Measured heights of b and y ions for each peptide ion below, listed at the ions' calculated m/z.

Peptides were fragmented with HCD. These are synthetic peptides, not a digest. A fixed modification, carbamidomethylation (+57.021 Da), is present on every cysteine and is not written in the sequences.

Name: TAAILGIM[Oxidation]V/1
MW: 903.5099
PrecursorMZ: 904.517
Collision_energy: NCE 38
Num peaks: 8
173.092 46 b2
244.129 100 b3
265.122 45 y2
357.213 19 b4
378.206 5 y3
470.297 2 b5
527.319 6 b6
548.311 2 y5

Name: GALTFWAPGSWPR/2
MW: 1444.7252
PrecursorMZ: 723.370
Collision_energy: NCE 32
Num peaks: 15
175.119 3 y1
242.150 11 b3
272.172 9 y2
343.198 13 b4
350.182 4 y6(2+)
458.251 3 y3
490.266 4 b5
602.305 4 y5
676.345 3 b6
699.357 100 y6
747.382 4 b7
770.394 67 y7
956.474 94 y8
1103.542 40 y9
1204.590 22 y10

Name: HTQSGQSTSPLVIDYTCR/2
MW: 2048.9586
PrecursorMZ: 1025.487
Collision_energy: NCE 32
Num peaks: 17
239.114 100 b2
436.197 14 y3
454.204 12 b4
599.261 96 y4
639.284 24 b6
714.288 38 y5
827.364 46 b8
926.440 24 y7
1136.577 89 y9
1223.609 64 y10
1324.657 31 y11
1411.689 59 y12
1539.747 12 y13
1596.769 23 y14
1683.801 40 y15
1811.859 32 y16
1912.907 13 y17